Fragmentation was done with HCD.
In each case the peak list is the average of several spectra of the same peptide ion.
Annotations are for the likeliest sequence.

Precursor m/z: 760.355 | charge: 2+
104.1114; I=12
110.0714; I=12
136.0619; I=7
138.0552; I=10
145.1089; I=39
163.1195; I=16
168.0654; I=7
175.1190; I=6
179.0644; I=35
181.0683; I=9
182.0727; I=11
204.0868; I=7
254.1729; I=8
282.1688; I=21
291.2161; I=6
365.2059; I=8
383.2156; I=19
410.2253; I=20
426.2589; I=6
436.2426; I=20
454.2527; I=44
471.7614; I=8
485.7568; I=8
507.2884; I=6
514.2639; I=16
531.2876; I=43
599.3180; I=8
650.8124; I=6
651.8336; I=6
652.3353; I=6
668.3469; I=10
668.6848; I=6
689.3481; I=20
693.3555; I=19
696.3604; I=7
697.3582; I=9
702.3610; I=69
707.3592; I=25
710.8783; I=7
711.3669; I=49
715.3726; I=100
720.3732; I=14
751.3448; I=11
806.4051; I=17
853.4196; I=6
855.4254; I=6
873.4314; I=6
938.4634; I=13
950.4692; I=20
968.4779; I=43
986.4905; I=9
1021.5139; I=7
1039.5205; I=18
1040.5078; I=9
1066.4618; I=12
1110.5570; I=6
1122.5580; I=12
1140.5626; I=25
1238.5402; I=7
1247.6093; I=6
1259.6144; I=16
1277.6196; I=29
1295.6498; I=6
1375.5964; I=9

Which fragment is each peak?
- y(5), 531.2876
- y(7) +PS, 715.3726
- y(10) +PSS[+79.9663], 1066.4618
- y(12) +TA, 1238.5402
- b(1) +[+144.1021]-H, 282.1688
- b(2) +T, 383.2156
- b(3) +A, 454.2527
- y(5)-NH3, 514.2639
- y(7)-H2O, 697.3582
- y(10)-H3PO4, 968.4779
- y(11)-H3PO4, 1039.5205
- y(12)-H3PO4, 1140.5626
- b(2)-H2O, 365.2059
- b(3)-H2O, 436.2426
- b(6)-H3PO4, 707.3592
- b(12)-H3PO4++, 651.8336
- a(1), 254.1729
- a(3), 426.2589
- parent-H3PO4++, 711.3669
- parent-H2O++, 751.3448
- immonium H, 110.0714
- whole tag, 145.1089
- b(12)-H3PO4++ 13C, 652.3353
- y(11)-H3PO4 13C, 1040.5078

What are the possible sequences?
[+144.1021]-HTAPSS[+79.9663]PSPGTRT
Conf.: 95%